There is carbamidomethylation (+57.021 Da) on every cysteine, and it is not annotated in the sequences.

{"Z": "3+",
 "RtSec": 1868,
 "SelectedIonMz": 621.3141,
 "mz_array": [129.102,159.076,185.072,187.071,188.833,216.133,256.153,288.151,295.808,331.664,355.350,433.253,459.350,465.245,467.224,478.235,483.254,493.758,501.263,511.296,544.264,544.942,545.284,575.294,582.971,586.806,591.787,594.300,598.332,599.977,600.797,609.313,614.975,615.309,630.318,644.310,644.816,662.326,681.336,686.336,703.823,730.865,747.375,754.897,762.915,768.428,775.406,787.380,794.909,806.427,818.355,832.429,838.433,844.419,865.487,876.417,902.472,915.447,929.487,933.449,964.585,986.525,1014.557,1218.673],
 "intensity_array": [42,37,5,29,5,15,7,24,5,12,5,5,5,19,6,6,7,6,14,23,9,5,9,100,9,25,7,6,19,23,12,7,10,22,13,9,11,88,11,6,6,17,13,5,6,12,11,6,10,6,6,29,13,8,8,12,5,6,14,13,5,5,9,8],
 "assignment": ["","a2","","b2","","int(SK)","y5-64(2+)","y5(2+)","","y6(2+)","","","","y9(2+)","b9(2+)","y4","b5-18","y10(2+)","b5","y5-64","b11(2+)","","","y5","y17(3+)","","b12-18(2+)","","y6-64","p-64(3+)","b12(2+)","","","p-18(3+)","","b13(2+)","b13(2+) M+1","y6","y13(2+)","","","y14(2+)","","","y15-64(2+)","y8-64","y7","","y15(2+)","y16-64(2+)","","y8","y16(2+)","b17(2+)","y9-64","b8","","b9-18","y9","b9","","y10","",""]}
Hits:
1. DASKVKCSGPGLSPGM[Oxidation]VR	99%
Modifications: oxidation on M16 | Chemical formula: C76H132N24O26S2 | Calculated monoisotopic mass: 1860.9186 Da | Cleavages seen: 13 of 17 | Organism: Homo sapiens

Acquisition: Sample: Homo sapiens. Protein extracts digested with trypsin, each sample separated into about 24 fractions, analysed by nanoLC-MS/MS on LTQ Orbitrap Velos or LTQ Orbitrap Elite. Fragmentation method: HCD.